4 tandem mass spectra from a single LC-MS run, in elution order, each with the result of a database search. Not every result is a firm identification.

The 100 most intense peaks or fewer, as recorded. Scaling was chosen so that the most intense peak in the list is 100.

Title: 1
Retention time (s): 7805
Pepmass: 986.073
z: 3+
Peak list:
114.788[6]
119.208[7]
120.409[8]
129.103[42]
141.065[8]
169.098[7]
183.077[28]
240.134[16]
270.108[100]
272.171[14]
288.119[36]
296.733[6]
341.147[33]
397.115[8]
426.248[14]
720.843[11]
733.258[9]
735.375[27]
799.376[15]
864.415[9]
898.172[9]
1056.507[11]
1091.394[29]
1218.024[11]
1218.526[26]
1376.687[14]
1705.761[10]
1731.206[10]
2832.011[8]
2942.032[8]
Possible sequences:
  S[+79.9663]ASAPAAEGEGT[+79.9663]PTQPASEKEPEM[+15.9949]PGPR picked at isotope +1, 50%
  S[+79.9663]ASAPAAEGEGTPT[+79.9663]QPASEKEPEM[+15.9949]PGPR picked at isotope +1, 10%
  S[+79.9663]ASAPAAEGEGT[+79.9663]PTQ[+0.9840]PASEKEPEM[+15.9949]PGPR, 10%
  SAS[+79.9663]APAAEGEGT[+79.9663]PTQPASEKEPEM[+15.9949]PGPR picked at isotope +1, 10%
Peak assignments for the first candidate: b2-H3PO4 at 141.065, int. APA at 240.134, int. ASE-H2O at 270.108, y2 at 272.171, int. ASE at 288.119, b4 at 397.115, y4 at 426.248, y13^2+ at 720.843, y7-CH4SO at 735.375, y7 at 799.376, y8-CH4SO at 864.415, y9 at 1056.507, b12-H3PO4 at 1091.394, y13-CH4SO at 1376.687

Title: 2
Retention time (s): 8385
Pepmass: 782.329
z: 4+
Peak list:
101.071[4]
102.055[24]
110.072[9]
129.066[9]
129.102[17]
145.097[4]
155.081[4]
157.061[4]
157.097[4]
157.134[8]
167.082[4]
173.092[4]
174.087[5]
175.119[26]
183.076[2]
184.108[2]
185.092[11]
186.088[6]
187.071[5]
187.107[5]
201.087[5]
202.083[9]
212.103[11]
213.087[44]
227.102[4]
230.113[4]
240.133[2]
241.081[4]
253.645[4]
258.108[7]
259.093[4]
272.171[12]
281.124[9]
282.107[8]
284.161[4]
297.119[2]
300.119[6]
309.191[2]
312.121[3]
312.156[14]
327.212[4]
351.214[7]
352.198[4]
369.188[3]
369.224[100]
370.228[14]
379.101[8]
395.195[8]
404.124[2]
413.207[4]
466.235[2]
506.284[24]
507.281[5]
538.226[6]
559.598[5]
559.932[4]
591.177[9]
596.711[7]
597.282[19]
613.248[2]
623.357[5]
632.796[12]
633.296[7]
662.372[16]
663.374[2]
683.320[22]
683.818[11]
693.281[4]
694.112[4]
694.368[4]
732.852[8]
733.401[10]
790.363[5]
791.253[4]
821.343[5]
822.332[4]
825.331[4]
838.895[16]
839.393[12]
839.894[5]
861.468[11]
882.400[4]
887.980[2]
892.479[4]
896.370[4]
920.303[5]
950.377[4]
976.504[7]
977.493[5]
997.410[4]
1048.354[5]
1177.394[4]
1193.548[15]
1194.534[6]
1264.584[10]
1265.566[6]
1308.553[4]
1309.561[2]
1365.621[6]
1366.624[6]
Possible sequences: unassigned

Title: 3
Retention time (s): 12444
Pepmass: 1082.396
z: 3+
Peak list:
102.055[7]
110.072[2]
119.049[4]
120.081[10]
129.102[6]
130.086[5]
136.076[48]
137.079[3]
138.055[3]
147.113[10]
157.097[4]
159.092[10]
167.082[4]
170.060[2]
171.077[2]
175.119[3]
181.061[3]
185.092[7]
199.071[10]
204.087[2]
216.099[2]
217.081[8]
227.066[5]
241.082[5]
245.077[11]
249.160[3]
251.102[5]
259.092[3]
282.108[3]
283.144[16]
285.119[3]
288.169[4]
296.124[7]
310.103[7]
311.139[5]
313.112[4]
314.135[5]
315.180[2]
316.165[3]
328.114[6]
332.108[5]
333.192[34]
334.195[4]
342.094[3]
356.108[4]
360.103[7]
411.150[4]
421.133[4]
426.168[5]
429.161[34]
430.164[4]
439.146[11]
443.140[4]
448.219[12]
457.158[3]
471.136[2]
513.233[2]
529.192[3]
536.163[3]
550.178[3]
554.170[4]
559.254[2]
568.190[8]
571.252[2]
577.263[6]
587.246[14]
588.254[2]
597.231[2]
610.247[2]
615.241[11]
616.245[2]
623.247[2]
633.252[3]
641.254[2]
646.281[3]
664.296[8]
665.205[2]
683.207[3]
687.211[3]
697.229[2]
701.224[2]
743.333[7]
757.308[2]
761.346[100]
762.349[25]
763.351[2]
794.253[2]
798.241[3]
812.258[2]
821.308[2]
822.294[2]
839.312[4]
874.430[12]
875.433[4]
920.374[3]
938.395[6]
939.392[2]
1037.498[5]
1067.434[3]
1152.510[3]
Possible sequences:
  YFDTNS[+79.9663]EVEEES[+79.9663]EEDEDYIPSEDWK picked at isotope +1, 90%
  YFDT[+79.9663]NSEVEEES[+79.9663]EEDEDYIPSEDWK picked at isotope +1, 5%
The site of the modification is ambiguous.
Peak assignments for the first candidate: immonium E at 102.055, immonium F at 120.081, y1-H2O at 129.102, y1-NH3 at 130.086, immonium Y at 136.076, immonium Y M+1 at 137.079, y1 at 147.113, int. PS-CO at 157.097, immonium W at 159.092, int. PS-H2O at 167.082, int. PS at 185.092, int. DT-H2O at 199.071, y3-NH3^2+ at 216.099, int. DT at 217.081, int. ED-H2O at 227.066, int. EE-H2O at 241.082, int. ED at 245.077, int. EE at 259.092, a2 at 283.144, int. PSE-H2O at 296.124, b2 at 311.139, int. PSE at 314.135, y2-H2O at 315.180, y2-NH3 at 316.165, int. SED at 332.108, y2 at 333.192, y2 M+1 at 334.195, int. DED-H2O at 342.094, int. DED at 360.103, b3 at 426.168, int. PSED at 429.161, int. PSED M+1 at 430.164, y3 at 448.219, y4-H2O at 559.254, y4 at 577.263, int. PSEDW at 615.241, int. PSEDW M+1 at 616.245, b5-H2O at 623.247, b5 at 641.254, y5-H2O at 646.281, y5 at 664.296, y6-H2O at 743.333, y6 at 761.346, y6 M+1 at 762.349, y6 M+2 at 763.351, b7-H3PO4 at 839.312, y7 at 874.430, y7 M+1 at 875.433, b8-H3PO4 at 938.395, b8-H3PO4 M+1 at 939.392, y8 at 1037.498, b9-H3PO4 at 1067.434, y9 at 1152.510

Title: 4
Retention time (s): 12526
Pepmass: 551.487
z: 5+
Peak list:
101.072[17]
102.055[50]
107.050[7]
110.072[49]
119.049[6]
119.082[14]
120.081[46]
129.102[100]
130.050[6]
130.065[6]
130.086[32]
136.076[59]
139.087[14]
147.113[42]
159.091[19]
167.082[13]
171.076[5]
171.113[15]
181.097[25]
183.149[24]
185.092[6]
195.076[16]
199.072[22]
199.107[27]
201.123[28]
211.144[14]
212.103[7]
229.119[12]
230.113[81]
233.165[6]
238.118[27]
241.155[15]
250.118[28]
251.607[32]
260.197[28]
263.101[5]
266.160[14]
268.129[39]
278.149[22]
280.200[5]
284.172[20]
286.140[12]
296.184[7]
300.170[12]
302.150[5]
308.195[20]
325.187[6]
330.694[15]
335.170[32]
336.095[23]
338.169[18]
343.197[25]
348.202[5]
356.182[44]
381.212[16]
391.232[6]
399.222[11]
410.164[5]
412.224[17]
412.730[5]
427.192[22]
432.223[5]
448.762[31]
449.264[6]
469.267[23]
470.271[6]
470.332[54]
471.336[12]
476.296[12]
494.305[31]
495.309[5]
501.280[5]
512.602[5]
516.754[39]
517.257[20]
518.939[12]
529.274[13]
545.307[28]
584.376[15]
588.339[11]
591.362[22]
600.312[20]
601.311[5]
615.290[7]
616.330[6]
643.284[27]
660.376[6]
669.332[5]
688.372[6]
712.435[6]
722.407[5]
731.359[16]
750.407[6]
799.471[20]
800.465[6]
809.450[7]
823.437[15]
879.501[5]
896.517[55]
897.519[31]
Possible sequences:
  TQLWASEPGT[+79.9663]PPLPTSLPSQNPILK picked at isotope +1, 35%
  TQLWAS[+79.9663]EPGTPPLPTSLPSQNPILK picked at isotope +1, 35%
  TQLWASEPGTPPLPT[+79.9663]SLPSQNPILK picked at isotope +1, 10%
  TQLWASEPGTPPLPTS[+79.9663]LPSQNPILK picked at isotope +1, 10%
The site of the modification is ambiguous.
Peak assignments for the first candidate: immonium Q at 101.072, immonium E at 102.055, y1-H2O at 129.102, y1-NH3 at 130.086, y1 at 147.113, immonium W at 159.091, b2-H2O at 212.103, b2 at 230.113, y2 at 260.197, int. PTS-H2O at 268.129, int. PTS at 286.140, int. PPL at 308.195, b3-H2O at 325.187, int. PGT[+79.9663] at 336.095, b3 at 343.197, y7-H2O^2+ at 391.232, int. LPTS at 399.222, int. PSQN at 427.192, y8^2+ at 448.762, y8^2+ M+1 at 449.264, y4 at 470.332, y4 M+1 at 471.336, a4 at 501.280, b4 at 529.274, y5 at 584.376, b5 at 600.312, b5 M+1 at 601.311, int. PGT[+79.9663]PPL at 643.284, b6-H2O at 669.332, y6 at 712.435, y7 at 799.471, y8 at 896.517, y8 M+1 at 897.519

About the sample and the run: The sample derives from Homo sapiens. Sample conditions: health: multiple myeloma; strain: MM.1S; extract: phosphopeptide enrichment (Fe3+-IMAC). The proteins underwent trypsin digestion. The instrument was Q Exactive Plus, and the fragmentation method was HCD.